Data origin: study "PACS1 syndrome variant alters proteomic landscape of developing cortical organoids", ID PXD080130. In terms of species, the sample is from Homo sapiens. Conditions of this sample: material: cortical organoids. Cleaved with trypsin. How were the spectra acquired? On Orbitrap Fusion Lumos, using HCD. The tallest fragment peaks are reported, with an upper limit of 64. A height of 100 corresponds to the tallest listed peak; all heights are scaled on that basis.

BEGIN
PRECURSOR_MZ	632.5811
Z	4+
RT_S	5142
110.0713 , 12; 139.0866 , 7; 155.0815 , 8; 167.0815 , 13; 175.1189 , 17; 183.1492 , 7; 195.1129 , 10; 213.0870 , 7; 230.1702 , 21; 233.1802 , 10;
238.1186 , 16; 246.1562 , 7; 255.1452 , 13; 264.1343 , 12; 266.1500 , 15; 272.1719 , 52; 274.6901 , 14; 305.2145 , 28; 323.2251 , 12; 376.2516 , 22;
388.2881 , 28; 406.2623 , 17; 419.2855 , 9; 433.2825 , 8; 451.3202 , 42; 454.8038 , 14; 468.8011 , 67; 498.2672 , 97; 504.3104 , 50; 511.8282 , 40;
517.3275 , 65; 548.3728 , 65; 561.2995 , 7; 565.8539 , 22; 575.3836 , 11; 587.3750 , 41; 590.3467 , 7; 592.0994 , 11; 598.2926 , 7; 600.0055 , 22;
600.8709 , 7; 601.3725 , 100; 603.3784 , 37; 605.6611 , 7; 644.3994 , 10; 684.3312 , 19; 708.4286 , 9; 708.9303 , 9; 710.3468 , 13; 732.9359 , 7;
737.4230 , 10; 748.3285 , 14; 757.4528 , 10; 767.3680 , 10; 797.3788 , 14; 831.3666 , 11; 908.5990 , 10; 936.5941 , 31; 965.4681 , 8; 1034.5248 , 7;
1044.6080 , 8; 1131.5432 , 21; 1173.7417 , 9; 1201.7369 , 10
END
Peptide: (+304.21)-RPPPLAPPAPPS(+79.97)PASPDPEPR (confident)
Modifications: a TMTpro tag on the N-terminus and phosphorylation on S12 | Elemental formula: C105[13C]7H177N28[15N]2O34P | Theoretical neutral mass: 2526.2957 Da | Precursor error: -0.1 ppm | Explained intensity: 47% | Bond coverage: 11 of 20 | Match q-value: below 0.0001 | Protein match: Undifferentiated embryonic cell transcription factor 1 (UTF1, Q5T230) | Neutral mass: 2526.295 Da
Annotation: y1 +R = 175.1189, y2 +P = 272.1719, y4 +PE = 498.2672, y6 +PD = 710.3468, y7 +S = 797.3788, y9 +PA = 965.4681, b5²⁺ = 433.2825, b6 +A = 936.5941, b6²⁺ = 468.8011, b7²⁺ +P = 517.3275, b8²⁺ +P = 565.8539, b9 +A = 1201.7369, b9²⁺ = 601.3725, y2-NH3 = 255.1452, y11-H3PO4 = 1131.5432, b12-H3PO4²⁺ = 732.9359, a6 = 908.5990, a9 = 1173.7417, internal PP = 195.1129, internal PD = 213.0870, internal APP = 266.1500, intact tag = 305.2145